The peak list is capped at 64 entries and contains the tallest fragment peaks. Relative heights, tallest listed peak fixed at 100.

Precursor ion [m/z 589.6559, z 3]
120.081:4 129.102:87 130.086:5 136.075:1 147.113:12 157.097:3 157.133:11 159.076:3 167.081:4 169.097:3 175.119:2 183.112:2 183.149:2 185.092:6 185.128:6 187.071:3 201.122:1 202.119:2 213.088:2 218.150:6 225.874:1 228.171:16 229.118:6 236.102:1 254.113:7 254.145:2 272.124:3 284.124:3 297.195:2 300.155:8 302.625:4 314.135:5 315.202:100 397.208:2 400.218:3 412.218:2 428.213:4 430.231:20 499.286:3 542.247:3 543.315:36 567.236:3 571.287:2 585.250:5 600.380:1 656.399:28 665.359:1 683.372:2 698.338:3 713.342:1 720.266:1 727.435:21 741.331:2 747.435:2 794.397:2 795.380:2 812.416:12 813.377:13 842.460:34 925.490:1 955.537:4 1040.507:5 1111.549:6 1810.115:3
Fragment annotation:
mz,ion
147.11,y1
218.15,y2
315.20,y3
430.23,y4
543.32,y5
656.40,y6
727.44,y7
842.46,y8
955.54,y9
228.17,b2
499.29,b5
683.37,b7
812.42,b8
925.49,b9
1111.55,b11
129.10,y1-H2O
130.09,y1-NH3
201.12,y2-NH3
412.22,y4-H2O
665.36,b7-H2O
794.40,b8-H2O
795.38,b8-NH3
157.10,int PS-CO
157.13,int AL-CO
159.08,int DA-CO
167.08,int PS-H2O
169.10,int PA
185.09,int PS
185.13,int AL
187.07,int DA
213.09,int DP
229.12,int LD
254.11,int PSS-H2O
272.12,int PSS
284.12,int DPA
300.16,int LDA
314.14,int PSE
397.21,int LDPA
400.22,int KPSS
542.25,int PSELD
585.25,int PSSPSE
Best match: VKPSSPSELDALLDPAK
Probability: 99%
Modifications: none
Elemental formula: C78H131N19O27
Calculated monoisotopic mass: 1765.9462 Da
Mass error: -0.2 ppm
Intensity explained: 89%
Bond coverage: 12 of 16
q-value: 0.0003
Protein match: Glycine cleavage system H protein (LOC100824105, I1I5A3)
Species: Brachypodium distachyon

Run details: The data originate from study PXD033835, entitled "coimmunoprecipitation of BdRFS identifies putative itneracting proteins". Origin (species): Brachypodium distachyon. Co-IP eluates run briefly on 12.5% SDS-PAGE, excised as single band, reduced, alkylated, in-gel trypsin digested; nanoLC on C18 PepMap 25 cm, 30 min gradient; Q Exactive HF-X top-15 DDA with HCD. Recorded for this sample: material: leaf; health: healthy; extract: co-immunoprecipitation eluate, in-gel trypsin digest. Enzyme used for proteolysis: trypsin. Peaks come from MaxQuant's processed lists, in which most multiply charged fragments are given as 1+.